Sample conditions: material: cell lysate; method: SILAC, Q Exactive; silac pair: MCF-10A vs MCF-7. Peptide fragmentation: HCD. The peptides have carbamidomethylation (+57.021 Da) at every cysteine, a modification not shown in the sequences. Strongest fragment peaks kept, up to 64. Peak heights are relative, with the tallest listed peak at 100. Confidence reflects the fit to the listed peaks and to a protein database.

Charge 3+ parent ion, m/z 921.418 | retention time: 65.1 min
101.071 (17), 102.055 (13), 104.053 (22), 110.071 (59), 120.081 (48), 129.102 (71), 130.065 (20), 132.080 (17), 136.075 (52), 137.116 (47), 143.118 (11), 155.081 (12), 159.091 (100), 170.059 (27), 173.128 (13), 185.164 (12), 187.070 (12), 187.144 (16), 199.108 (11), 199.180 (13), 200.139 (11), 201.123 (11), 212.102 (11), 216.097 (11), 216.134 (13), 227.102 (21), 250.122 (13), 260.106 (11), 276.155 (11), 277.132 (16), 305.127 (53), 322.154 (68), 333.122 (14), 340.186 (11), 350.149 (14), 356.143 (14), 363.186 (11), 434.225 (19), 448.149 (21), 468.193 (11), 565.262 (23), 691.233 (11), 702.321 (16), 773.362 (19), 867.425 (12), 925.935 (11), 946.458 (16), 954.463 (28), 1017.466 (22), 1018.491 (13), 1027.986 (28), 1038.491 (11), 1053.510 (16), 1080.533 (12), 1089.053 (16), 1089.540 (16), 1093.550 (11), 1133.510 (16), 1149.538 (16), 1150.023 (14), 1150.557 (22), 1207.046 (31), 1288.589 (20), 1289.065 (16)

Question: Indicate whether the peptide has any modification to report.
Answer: Nope.

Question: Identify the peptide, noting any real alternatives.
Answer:
  WYDNEFGYSNRVVDLMAHMASKE (confident)

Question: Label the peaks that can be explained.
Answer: 159.091 (imm(W)); 322.154 (a2); 110.071 (imm(H)); 136.075 (imm(Y)); 120.081 (imm(F)); 1207.046 (y21 2+); 1027.986 (y18 2+); 954.463 (y17 2+); 565.262 (y5); 104.053 (imm(M)); 1017.466 (y9); 1288.589 (y22 2+); 773.362 (y7); 434.225 (y4); 702.321 (y6); 1149.538 (y20 2+); 350.149 (b2); 102.055 (imm(E)); 216.134 (int(SK)); 276.155 (y2); 363.186 (y3); 925.935 (y16 2+); 691.233 (b5-NH3)

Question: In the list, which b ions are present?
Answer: b2.

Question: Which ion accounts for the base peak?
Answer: Ion: imm(W). m/z: 159.091. Corresponds to the immonium ion of tryptophan.

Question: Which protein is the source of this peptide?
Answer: Glyceraldehyde-3-phosphate dehydrogenase (GAPDH, P04406), residues 313 to 335.

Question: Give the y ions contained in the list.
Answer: y2, y3, y4, y5, y6, y7, y9, y16, y17, y18, y20, y21 and y22.